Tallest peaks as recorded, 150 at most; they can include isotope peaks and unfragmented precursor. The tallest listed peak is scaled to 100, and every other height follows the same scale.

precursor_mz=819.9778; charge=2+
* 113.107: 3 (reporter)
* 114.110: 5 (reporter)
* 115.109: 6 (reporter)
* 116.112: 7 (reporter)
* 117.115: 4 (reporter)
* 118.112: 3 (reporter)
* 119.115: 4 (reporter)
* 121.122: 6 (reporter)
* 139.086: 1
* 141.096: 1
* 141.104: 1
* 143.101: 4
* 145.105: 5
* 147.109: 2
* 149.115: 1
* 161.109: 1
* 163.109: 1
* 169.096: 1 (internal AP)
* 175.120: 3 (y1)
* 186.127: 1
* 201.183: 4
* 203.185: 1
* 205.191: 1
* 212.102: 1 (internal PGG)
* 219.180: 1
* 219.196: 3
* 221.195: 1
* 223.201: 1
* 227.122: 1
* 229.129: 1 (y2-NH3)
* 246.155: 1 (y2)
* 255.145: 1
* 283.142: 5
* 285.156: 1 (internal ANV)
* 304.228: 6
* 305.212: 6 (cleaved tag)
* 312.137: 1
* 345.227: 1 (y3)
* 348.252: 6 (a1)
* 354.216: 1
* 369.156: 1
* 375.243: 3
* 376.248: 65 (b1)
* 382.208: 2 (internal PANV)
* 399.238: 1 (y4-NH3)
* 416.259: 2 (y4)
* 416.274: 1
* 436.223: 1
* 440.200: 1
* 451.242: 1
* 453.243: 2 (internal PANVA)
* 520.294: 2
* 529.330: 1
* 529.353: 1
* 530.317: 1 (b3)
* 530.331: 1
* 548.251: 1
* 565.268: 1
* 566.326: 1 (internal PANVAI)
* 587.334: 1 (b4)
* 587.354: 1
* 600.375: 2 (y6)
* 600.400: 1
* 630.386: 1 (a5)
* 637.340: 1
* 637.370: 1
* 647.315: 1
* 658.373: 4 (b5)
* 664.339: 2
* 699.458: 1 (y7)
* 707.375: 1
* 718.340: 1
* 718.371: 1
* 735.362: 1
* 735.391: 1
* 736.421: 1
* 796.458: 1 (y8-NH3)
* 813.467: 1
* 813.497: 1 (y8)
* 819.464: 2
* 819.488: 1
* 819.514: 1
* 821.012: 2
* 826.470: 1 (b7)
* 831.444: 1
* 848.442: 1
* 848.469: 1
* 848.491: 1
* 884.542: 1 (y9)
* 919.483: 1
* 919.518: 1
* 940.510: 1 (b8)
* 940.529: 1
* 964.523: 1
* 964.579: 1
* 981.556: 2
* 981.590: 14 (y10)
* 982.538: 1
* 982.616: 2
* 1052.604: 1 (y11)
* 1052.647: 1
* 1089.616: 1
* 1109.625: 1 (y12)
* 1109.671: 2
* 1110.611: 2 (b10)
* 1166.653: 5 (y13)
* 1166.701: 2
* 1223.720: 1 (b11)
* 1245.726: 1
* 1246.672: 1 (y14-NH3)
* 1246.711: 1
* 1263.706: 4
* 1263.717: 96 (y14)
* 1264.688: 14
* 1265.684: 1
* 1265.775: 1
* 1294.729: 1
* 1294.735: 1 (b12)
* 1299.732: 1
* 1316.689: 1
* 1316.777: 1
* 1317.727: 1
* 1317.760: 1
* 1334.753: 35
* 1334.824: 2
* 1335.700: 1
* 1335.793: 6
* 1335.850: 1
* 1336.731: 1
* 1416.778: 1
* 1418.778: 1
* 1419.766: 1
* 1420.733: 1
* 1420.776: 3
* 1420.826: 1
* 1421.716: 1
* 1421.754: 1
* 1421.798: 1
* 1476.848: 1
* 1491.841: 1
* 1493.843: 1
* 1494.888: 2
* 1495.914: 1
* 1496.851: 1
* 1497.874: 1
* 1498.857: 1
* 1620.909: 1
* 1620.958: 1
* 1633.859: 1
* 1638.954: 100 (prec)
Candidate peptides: {"[+304.2054]-APGGAPANVAIAVAR": 0.99}
Precursor mass error: -6.7 ppm; Intensity explained: 68%; Backbone bonds with an ion: 14 of 14; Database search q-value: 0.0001; Precursor neutral mass: 1637.941 Da

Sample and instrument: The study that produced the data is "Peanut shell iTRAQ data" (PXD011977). The biological material was derived from Arachis hypogaea. The sample: run type: fraction series; material: shell; extract: high-pH reversed-phase peptide fraction; itraq channels: mixed treatment conditions. Enzyme: trypsin. Instrument = TripleTOF 5600.